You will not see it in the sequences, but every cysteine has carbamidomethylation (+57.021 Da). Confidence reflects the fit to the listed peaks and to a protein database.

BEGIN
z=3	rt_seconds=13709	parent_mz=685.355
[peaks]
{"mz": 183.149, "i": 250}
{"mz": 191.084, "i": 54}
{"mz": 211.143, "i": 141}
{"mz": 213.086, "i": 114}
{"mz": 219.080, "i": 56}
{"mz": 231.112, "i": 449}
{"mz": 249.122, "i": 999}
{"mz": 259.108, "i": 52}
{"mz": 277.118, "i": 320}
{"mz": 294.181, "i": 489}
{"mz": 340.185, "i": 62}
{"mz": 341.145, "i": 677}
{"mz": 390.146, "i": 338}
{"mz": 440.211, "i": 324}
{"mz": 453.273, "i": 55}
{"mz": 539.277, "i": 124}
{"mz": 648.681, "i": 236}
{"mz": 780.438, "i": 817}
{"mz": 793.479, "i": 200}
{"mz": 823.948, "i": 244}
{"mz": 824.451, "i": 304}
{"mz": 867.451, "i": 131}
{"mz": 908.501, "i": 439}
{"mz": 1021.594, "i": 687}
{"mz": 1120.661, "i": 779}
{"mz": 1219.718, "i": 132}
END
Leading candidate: EFMSPDQVVIDYIELKK
Probability correct: 99%
Other candidates: none close
PTMs: none
Monoisotopic mass: 2053.0442 Da
Intensity explained: 79%
Bond coverage: 8 of 16
Protein match: Periplasmic chaperone PpiD (PP_2304, Q88KI6)
Neutral mass: 2053.043 Da
Residues the ladder does not order: E1-F2, P5-Q7, Y12-K17
Peak identities: 191.08 (internal MS-CO) | 213.09 (internal PD) | 219.08 (internal MS) | 249.12 (a2) | 259.11 (b2-H2O) | 277.12 (b2) | 341.15 (internal PDQ) | 390.15 (b3-H2O) | 440.21 (internal PDQV) | 539.28 (internal PDQVV) | 780.44 (y13++) | 793.48 (y6) | 823.95 (y14++) | 824.45 (y14++ isotope) | 908.50 (y7) | 1021.59 (y8) | 1120.66 (y9) | 1219.72 (y10)

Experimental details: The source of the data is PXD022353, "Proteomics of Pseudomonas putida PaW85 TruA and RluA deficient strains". Sample origin: Pseudomonas putida KT2440. The sample: strain: PaW85 (KT2440 isogenic); material: whole cells; genotype: wild type; medium: M9 glucose + casamino acids; time: mid-log phase. Digestion: trypsin. MS/MS acquired on LTQ Orbitrap XL.